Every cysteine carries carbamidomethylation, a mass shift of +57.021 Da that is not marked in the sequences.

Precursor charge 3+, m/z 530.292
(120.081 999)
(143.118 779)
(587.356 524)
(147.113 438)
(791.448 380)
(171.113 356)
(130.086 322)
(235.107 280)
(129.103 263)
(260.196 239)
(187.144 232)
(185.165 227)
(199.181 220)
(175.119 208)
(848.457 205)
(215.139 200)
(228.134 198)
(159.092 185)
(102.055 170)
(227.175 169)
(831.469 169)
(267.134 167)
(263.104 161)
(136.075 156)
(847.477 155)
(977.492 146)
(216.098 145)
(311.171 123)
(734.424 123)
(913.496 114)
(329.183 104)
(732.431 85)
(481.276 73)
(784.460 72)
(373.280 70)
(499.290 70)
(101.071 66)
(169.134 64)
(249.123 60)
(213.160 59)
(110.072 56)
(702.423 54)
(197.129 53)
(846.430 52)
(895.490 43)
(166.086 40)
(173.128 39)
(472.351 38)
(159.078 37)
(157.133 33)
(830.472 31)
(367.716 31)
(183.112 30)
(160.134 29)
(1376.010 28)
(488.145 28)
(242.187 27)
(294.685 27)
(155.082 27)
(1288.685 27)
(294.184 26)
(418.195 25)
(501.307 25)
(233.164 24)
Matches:
#1 AVLNTLENN(deam)M(ox)VLLK (strong, 90%)
#2 AVLNTLEN(deam)NM(ox)VLLK (very weak, 10%)
Molecular formula: C69H121N17O23S
Monoisotopic mass: 1587.8542 Da
Intensity explained: 42%
Backbone bonds with an ion: 9 of 13
Protein: Acetyl-CoA carboxylase, putative (Tb08.10K10.720, Q57YR7)
Protein positions: 894-907
Residues the ladder does not order: A1-V2, L3-T5, N9-M10
Labelled peaks under the best match:
- imm. E, 102.055
- y1-H2O+, 129.103
- y1-NH3+, 130.086
- a2+, 143.118
- y1+, 147.113
- b2+, 171.113
- y3++, 187.144
- y2-H2O+, 242.187
- y2+, 260.196
- LNT-H2O internal, 311.171
- LNT internal, 329.183
- y6++, 367.716
- y3+, 373.280
- y4+, 472.351
- b5-H2O+, 481.276
- b5+, 499.290
- y6+, 734.424
- y7-CH4SO+, 784.460
- y7+, 848.457
- y8-CH4SO+, 913.496
- y8+, 977.492

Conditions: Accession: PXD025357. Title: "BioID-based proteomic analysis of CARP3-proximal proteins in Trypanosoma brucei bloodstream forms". Species: Trypanosoma brucei. Recorded for this sample: material: cells; time: bloodstream form. Protease: trypsin. The experiment used Q Exactive as its mass spectrometer. Fragment m/z values are singly charged equivalents where a charge could be assigned, and as recorded otherwise.